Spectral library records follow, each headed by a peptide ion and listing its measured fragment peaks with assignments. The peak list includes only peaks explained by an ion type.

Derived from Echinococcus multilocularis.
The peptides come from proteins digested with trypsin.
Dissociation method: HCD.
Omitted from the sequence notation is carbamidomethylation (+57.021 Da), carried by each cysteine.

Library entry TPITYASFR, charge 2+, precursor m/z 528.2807
74.061	8	a1
86.097	100	immonium L/I
120.081	11	immonium F
136.076	14	immonium Y
158.092	5	y1-NH3
171.113	35	a2
175.119	19	y1
181.097	3	b2-H2O
183.149	37	PI-CO internal
187.145	3	IT-CO internal
199.108	21	b2
207.113	6	YA-CO internal
211.144	12	PI internal
215.139	5	IT internal
235.108	4	YA internal
265.118	3	TY internal
284.197	3	a3
294.181	7	b3-H2O
305.161	3	y2-NH3
312.191	10	b3
392.194	4	y3-NH3
409.221	6	y3
468.749	4	y8-H2O²⁺
477.755	4	y8²⁺
480.256	14	y4
643.320	26	y5
726.356	3	y6-H2O
744.367	72	y6
857.454	26	y7
954.500	3	y8
Conf.: 99%

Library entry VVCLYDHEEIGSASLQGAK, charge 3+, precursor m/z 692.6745
147.113	20	y1
171.149	100	a2
199.144	30	b2
201.123	34	y2-NH3
246.128	29	CL-CO internal
260.106	7	VC internal
274.124	12	CL internal
275.171	28	y3
300.153	7	EIG internal
359.174	15	b3
386.205	14	y4-NH3
403.230	16	y4
516.311	9	y5
603.348	21	y6
655.329	7	y13-NH3²⁺
663.839	12	y13²⁺
674.378	12	y7
761.417	23	y8
818.444	52	y9
859.422	8	y16²⁺
930.926	10	y17-NH3²⁺
931.519	25	y10
939.438	23	y17²⁺
965.445	8	b18²⁺
1060.549	12	y11
1145.489	8	b9
1189.603	14	y12
Conf.: 99%

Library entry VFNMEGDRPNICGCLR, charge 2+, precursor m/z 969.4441
133.043	3	immonium C(cam)
157.109	4	y1-H2O
158.092	6	y1-NH3
175.119	35	y1
218.060	3	CG internal
218.095	4	NM-CO internal
219.149	21	a2
246.090	5	NM internal
247.144	18	b2
262.118	9	FN internal
271.177	5	y2-NH3
288.204	7	y2
361.187	30	b3
375.134	3	NME internal
378.093	4	CGC internal
448.232	3	y3
488.230	3	y4-NH3
505.252	9	y4
564.775	7	y9-NH3²⁺
573.287	100	y9²⁺
621.267	3	b5
648.256	5	y5-NH3
659.312	32	y11²⁺
665.284	12	y5
778.371	8	y6
789.352	4	y13²⁺
837.859	5	y14-NH3²⁺
846.382	3	y14²⁺
875.388	3	y7-NH3
892.405	3	y7
919.907	5	y15²⁺
921.421	6	a8
932.400	3	b8-NH3
949.418	16	b8
960.440	9	precursor-H2O²⁺
960.933	32	precursor-NH3²⁺
972.437	4	y8-NH3
989.466	53	y8
1128.546	11	y9-NH3
1160.517	4	b10
1243.570	3	y10-NH3
1245.603	6	a11
1273.591	4	b11
1300.591	18	y11-NH3
1429.621	12	y12-NH3
1490.647	3	b13
1560.657	6	y13-NH3
1674.690	5	y14-NH3
1735.772	9	a15
1763.755	4	b15
Conf.: 99%